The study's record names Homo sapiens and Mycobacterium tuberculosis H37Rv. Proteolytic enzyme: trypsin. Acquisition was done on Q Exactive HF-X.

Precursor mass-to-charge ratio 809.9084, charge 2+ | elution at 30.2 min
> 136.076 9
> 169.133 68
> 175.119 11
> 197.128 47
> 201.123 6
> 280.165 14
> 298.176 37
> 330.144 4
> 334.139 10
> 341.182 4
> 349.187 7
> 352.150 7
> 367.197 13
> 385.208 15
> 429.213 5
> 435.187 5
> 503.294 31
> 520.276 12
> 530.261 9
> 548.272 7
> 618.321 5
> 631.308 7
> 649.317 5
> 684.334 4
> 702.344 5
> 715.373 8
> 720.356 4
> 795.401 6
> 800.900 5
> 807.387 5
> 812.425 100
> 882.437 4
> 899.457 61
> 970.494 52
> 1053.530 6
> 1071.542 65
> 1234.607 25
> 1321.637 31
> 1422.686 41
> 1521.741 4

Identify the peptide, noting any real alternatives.
PVTSYTASPPDNTIR (confidence 0.99)

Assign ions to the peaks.
175.12 is y1; 503.29 is y4; 618.32 is y5; 715.37 is y6; 812.43 is y7; 899.46 is y8; 970.49 is y9; 1071.54 is y10; 1234.61 is y11; 1321.64 is y12; 1422.69 is y13; 1521.74 is y14; 197.13 is b2; 298.18 is b3; 385.21 is b4; 548.27 is b5; 649.32 is b6; 720.36 is b7; 807.39 is b8; 795.40 is y7-17; 882.44 is y8-17; 1053.53 is y10-18; 280.17 is b3-18; 367.20 is b4-18; 530.26 is b5-18; 631.31 is b6-18; 702.34 is b7-18; 169.13 is a2; 520.28 is a5; 800.90 is precursor-18^2; 201.12 is VT internal; 334.14 is TSY-18 internal; 352.15 is TSY internal; 136.08 is imm Y

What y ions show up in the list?
y1, y4, y5, y6, y7, y8, y9, y10, y11, y12, y13 and y14.